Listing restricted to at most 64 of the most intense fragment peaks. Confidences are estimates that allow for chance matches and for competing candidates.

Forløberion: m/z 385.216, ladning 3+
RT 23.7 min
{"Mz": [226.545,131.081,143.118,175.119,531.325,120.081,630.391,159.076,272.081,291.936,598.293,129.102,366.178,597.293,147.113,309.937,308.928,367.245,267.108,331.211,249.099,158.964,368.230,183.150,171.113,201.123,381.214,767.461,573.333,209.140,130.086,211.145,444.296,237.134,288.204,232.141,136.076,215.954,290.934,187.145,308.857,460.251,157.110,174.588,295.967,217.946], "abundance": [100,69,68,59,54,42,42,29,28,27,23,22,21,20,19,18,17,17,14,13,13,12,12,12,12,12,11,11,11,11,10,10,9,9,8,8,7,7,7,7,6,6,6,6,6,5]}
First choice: SAVEHVSIVGR (very high, 99%)
Mods: none
Monoisotopic mass: 1152.6251 Da
Explained intensity: 34%
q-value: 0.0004
Measured neutral mass: 1152.626 Da
Ions assigned: 131.081: a2, 157.110: y1-H2O, 159.076: b2, 175.119: y1, 232.141: y2, 331.211: y3, 366.178: internal VEH, 444.296: y4, 531.325: y5, 630.391: y6, 767.461: y7

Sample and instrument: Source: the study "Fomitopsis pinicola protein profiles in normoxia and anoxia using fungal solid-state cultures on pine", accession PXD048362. Origin (species): Fomitopsis pinicola. The proteins underwent trypsin digestion. Mass spectrometer used: Orbitrap Exploris 480.